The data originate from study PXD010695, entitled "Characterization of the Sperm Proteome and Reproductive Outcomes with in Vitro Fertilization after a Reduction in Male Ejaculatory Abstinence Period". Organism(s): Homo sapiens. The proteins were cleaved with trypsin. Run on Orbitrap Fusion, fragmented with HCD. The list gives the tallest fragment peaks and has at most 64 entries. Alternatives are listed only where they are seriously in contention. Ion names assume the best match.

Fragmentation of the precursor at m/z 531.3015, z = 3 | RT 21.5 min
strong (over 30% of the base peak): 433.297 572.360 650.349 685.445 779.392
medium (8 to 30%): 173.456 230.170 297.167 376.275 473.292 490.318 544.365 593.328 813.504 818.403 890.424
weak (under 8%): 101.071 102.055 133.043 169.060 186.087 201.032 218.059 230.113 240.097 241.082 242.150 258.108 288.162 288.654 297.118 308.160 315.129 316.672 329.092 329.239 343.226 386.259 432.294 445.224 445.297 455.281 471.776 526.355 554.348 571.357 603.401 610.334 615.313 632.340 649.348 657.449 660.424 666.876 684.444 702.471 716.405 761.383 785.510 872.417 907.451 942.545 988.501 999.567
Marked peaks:
376.275,y1+
433.297,y2+
593.328,y3+
297.167,y3++
650.349,y4+
779.392,y5+
907.451,y6+
329.239,b1+
386.259,b2+
473.292,b3+
572.360,b4+
685.445,b5+
813.504,b6+
942.545,b7+
999.567,b8+
288.654,y3-NH3++
632.340,y4-H2O+
761.383,y5-H2O+
890.424,y6-NH3+
445.224,y6-H2O++
455.281,b3-H2O+
554.348,b4-H2O+
445.297,a3+
544.365,a4+
657.449,a5+
785.510,a6+
218.059,GC(+57.02) internal
230.113,QE-CO internal
240.097,QE-H2O internal
242.150,LQ internal
258.108,QE internal
297.118,QEG-H2O internal
315.129,QEG internal
101.071,immonium Q
102.055,immonium E
133.043,immonium C(cam)
230.170,intact tag
Suggested sequence: (+229.16)-VGSVLQEGC(+57.02)GK(+229.16)
Estimated confidence: 99%
Next best: -
PTMs: a TMT 6/10/11-plex tag on the N-terminus, carbamidomethylation on C9 and a TMT 6/10/11-plex tag on K11; Molecular formula: C62[13C]8H120N16[15N]2O21S; Calculated monoisotopic mass: 1590.8805 Da; Precursor mass error: +1.3 ppm; Share of listed intensity explained: 82%; Precursor neutral mass: 1590.883 Da; Residues whose order the peaks leave open: none